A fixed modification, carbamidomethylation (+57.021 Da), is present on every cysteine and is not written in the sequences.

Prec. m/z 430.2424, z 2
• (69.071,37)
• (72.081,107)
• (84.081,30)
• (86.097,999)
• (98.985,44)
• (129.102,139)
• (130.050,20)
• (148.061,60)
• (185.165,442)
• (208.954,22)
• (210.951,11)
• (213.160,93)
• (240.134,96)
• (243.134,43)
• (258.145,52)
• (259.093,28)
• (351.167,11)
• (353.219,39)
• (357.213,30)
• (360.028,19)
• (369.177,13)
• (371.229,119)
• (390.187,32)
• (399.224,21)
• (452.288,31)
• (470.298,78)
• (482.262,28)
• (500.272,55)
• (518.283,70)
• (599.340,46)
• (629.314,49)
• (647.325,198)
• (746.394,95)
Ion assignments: 72.08 -> V immonium, 86.10 -> L/I immonium, 130.05 -> y(1)-H2O, 148.06 -> y(1), 185.17 -> a(2), 213.16 -> b(2), 240.13 -> internal SGL-H2O, 243.13 -> internal LE, 258.15 -> internal SGL, 259.09 -> y(2)-H2O, 357.21 -> b(4), 371.23 -> internal SGLL, 390.19 -> y(3), 452.29 -> b(5)-H2O, 470.30 -> b(5), 629.31 -> y(6)-H2O, 647.33 -> y(6), 746.39 -> y(7)
Potential peptides:
1. IVSGLLEE [85%]
2. LVGSLELE [10%]
Molecular formula: C38H66N8O14; Calculated mass: 858.4698 Da; Precursor error: +0.5 ppm; Backbone bonds with an ion: 5 of 7

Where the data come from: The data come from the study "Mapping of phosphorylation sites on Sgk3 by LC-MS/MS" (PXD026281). The specimen is from Homo sapiens. Affinity- and ion-exchange-purified Sgk3 was reduced, alkylated with iodoacetamide, digested with GluC in urea/ammonium bicarbonate, and desalted on C18 stagetips. Nano-LC on a C18 column with a 60 min gradient, then data-dependent HCD on a Q Exactive HF or HF-X. Experimental condition: strain: Sf9 insect cells (expression host); material: purified recombinant Sgk3 protein; extract: GluC digest. Protein digestion was performed with Glu-C. Multiply charged fragments may be listed at their singly charged m/z, since the data were charge-deconvoluted.